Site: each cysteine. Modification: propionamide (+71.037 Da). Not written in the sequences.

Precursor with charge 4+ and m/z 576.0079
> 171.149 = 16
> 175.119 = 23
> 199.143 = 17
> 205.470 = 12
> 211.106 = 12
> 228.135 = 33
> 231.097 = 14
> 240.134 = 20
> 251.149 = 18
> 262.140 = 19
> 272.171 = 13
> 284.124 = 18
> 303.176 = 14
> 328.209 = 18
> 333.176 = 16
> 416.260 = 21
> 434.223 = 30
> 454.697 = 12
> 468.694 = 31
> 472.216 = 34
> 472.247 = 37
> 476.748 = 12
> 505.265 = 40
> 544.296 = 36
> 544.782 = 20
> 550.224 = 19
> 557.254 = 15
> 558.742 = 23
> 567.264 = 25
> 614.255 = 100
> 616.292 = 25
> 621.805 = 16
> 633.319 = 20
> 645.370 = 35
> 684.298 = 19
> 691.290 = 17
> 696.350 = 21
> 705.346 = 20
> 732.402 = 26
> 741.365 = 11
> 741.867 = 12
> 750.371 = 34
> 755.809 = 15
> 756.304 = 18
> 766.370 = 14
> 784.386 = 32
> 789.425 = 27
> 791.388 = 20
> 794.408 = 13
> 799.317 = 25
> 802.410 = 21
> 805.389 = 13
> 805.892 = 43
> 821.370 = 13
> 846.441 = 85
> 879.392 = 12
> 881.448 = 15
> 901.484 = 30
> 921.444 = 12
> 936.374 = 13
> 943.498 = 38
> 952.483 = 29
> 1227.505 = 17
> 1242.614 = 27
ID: READPDDHYQPGEGTQATADK
P(correct): 99%
Chemical formula: C94H141N29O39 | Precursor mass error: +3.6 ppm | Intensity explained: 33% | Bond coverage: 13 of 20 | Organism: Homo sapiens | Observed mass: 2300.002 Da | Order not fixed by the main ion series: R1-D4, P5-D6, P11-G12, G14-T15, D20-K21
Peak assignments:
| m/z | ion |
|---|---|
| 614.26 | b10^2+ |
| 505.27 | y5 |
| 472.22 | b4 |
| 468.69 | b8^2+ |
| 434.22 | y4 |
| 616.29 | y6-NH3 |
| 799.32 | b7 |
| 791.39 | y8 |
| 633.32 | y6 |
| 262.14 | y2 |
| 684.30 | b6 |
| 550.22 | b9^2+ |
| 756.30 | b13^2+ isotope |
| 284.12 | ADP internal |
| 1227.51 | b10 |
| 691.29 | b12^2+ |
| 333.18 | y3 |
| 755.81 | b13^2+ |
| 936.37 | b8 |

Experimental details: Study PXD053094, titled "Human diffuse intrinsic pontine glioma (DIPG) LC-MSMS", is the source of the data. Organism(s): Homo sapiens. Whole-cell lysates of DIPG cells immunoprecipitated with anti-Flag affinity gel, eluates run on SDS-PAGE, Coomassie-stained bands excised, in-gel digested and analysed by LC-MS/MS on a Q Exactive HF; database search against human UniProt at 1% FDR. Experimental condition: material: anti-Flag immunoprecipitate from whole-cell lysate; extract: Flag affinity pull-down, SDS-PAGE gel bands. Digested with trypsin. These are HCD spectra acquired on Q Exactive HF.